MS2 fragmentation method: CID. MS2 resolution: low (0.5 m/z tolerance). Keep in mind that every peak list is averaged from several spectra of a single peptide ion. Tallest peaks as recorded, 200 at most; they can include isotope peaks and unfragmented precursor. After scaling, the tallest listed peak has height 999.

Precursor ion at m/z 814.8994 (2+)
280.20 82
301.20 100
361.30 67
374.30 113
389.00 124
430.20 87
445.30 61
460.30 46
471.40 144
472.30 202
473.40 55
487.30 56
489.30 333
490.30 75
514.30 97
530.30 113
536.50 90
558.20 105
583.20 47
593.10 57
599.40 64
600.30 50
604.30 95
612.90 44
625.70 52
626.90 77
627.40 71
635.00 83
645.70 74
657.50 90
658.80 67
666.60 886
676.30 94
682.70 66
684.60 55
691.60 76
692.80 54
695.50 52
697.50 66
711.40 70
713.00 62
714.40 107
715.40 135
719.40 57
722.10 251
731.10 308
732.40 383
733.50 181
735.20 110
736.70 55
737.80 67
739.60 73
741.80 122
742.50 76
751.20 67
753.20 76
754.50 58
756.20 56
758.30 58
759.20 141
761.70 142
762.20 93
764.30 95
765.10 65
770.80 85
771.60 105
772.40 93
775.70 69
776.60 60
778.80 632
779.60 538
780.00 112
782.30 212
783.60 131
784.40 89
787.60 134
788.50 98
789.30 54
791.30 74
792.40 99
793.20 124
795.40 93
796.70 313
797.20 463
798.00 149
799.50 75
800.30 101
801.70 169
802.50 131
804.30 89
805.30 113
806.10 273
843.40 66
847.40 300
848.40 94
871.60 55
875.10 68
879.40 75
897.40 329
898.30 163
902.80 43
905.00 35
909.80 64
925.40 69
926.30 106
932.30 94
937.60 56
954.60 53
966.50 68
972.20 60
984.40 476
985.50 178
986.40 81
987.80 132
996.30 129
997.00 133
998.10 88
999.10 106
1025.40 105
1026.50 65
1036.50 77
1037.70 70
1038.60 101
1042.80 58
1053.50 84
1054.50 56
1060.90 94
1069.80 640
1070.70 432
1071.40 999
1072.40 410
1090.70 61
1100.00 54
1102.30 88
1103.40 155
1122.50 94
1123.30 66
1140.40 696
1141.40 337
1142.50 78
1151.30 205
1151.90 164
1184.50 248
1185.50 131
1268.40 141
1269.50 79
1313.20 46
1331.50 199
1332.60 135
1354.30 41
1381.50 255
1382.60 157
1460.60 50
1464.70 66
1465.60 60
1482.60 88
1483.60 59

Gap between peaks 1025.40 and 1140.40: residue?
The interval measures 115.00 and matches aspartate (D), residue mass 115.03.

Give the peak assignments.
y3 (361.30); y4 (489.30); y5 (604.30); y6 (732.40); y7 (847.40); y8 (984.40); y9 (1071.40); y10 (1184.50); y11 (1331.50); y11++ (666.60); y12 (1460.60); y12++ (731.10); b4 (445.30); b5 (558.20); b7 (782.30); b8 (897.40); b9 (1025.40); b10 (1140.40); b11 (1268.40); b12 (1381.50); b13 (1482.60); y4-NH3 (472.30); y6-H2O (714.40); y8-H2O (966.50); b3-H2O (280.20); b7-H2O (764.30); b8-H2O (879.40); b10-H2O (1122.50); b13-H2O (1464.70); a5 (530.30); precursor-H2O++ (806.10); y4-NH3 isotope (473.40); y4 isotope (490.30); y6 isotope (733.50); y7 isotope (848.40); b8 isotope (898.30); y8 isotope (985.50); b9 isotope (1026.50); y9 isotope (1072.40); b10 isotope (1141.40); y10 isotope (1185.50); b11 isotope (1269.50); y11 isotope (1332.60); b12 isotope (1382.60); b13 isotope (1483.60)

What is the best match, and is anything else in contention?
* APEFLSHDQDQLTK (99%)

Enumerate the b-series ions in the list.
b4, b5, b7, b8, b9, b10, b11, b12 and b13.

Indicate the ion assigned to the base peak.
At m/z 1071.40: y9, corresponding to the last 9 residues (SHDQDQLTK), charge 1+.

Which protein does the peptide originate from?
Acyl-coenzyme A synthetase ACSM2, mitochondrial (Acsm2, O70490), residues 512 to 525.